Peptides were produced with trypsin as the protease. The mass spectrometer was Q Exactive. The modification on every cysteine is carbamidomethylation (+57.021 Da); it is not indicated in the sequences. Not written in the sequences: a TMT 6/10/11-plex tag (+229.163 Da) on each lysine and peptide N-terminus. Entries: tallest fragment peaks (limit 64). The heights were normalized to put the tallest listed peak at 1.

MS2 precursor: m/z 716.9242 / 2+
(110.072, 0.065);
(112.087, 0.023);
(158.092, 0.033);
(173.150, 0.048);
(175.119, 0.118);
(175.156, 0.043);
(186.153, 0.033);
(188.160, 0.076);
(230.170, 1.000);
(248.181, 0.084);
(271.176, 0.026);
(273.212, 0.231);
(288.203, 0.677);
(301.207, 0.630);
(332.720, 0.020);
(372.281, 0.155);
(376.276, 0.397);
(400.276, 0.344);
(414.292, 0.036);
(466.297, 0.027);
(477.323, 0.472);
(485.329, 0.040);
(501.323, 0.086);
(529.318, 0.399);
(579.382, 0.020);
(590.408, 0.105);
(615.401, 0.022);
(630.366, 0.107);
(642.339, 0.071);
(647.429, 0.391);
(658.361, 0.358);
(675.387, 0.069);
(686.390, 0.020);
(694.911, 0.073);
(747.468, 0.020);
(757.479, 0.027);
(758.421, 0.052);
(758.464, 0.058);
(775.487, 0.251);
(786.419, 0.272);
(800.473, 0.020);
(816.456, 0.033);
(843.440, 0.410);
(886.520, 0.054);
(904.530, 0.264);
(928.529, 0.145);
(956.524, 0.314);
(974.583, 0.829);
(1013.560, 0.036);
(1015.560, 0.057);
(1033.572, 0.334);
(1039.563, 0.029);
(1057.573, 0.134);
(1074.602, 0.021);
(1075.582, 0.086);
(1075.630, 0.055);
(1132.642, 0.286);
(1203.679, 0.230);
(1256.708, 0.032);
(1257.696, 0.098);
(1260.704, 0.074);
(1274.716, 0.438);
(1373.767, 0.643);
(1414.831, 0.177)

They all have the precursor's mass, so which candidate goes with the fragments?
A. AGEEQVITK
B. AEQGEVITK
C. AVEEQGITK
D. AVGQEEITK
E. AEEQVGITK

Answer C: AVEEQGITK.

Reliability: almost certain, 99%
Fragment annotation: 376.276 -> y1, 477.323 -> y2, 590.408 -> y3, 647.429 -> y4, 775.487 -> y5, 904.530 -> y6, 1033.572 -> y7, 1132.642 -> y8, 301.207 -> b1, 400.276 -> b2, 529.318 -> b3, 658.361 -> b4, 786.419 -> b5, 843.440 -> b6, 956.524 -> b7, 1057.573 -> b8, 757.479 -> y5-H2O, 758.464 -> y5-NH3, 886.520 -> y6-H2O, 1015.560 -> y7-H2O, 1039.563 -> b8-H2O, 273.212 -> a1, 372.281 -> a2, 501.323 -> a3, 630.366 -> a4, 758.421 -> a5, 928.529 -> a7, 230.170 -> tag ion